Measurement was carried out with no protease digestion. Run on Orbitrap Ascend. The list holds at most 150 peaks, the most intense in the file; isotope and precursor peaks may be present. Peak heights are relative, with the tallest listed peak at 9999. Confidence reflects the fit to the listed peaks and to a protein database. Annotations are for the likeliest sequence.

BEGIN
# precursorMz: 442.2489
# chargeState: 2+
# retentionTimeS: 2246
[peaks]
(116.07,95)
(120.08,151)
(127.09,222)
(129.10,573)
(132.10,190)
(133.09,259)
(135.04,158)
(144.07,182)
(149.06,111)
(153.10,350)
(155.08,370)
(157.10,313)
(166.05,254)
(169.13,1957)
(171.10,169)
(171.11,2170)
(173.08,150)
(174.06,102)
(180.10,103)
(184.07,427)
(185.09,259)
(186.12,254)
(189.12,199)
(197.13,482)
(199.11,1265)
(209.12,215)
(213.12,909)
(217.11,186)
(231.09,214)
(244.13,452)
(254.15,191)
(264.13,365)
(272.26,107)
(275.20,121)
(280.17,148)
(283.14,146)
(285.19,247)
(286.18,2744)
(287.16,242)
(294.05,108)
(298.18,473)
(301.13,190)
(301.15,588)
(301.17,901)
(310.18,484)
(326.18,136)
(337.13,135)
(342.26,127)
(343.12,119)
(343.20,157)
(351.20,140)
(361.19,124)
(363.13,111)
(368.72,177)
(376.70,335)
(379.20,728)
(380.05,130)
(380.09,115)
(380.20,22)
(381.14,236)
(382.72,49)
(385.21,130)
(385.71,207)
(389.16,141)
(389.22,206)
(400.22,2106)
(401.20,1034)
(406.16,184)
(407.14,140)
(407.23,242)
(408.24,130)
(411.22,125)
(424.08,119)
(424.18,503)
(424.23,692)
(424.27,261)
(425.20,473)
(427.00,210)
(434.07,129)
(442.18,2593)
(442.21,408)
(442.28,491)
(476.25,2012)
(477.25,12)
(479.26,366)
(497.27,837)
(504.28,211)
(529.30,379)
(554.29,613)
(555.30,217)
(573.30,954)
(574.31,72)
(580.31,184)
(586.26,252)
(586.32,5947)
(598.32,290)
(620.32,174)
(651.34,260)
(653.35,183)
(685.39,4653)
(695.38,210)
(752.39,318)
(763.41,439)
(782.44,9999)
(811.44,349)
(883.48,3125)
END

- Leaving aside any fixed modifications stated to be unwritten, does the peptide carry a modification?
  No, there is none to report.

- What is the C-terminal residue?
  Leucine or isoleucine (L/I)

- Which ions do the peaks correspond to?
  132.10 = y1 +L; 189.12 = y2 +G; 286.18 = y3 +P; 401.20 = y4 +D; 529.30 = y5 +K; 586.32 = y6 +G; 685.39 = y7 +V; 343.20 = y7^2+; 782.44 = y8 +P; 199.11 = b2 +TP; 298.18 = b3 +V; 598.32 = b6 +GKD; 695.38 = b7 +P; 752.39 = b8 +G; 376.70 = b8^2+; 382.72 = y8-H2O^2+; 280.17 = b3-H2O; 580.31 = b6-H2O; 171.11 = a2; 127.09 = internal PG-CO; 129.10 = internal VG-CO; 155.08 = internal PG; 157.10 = internal VG; 169.13 = internal PV-CO; 186.12 = internal GK; 197.13 = internal PV; 244.13 = internal KD; 254.15 = internal PVG; 285.19 = internal VGK; 301.15 = internal GKD; 400.22 = internal VGKD; 497.27 = internal PVGKD

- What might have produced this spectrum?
  TPVGKDPGL
How sure: 99%

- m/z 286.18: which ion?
  m/z 286.18 is assigned as y3, that is, the last 3 residues (PGL), charge 1+.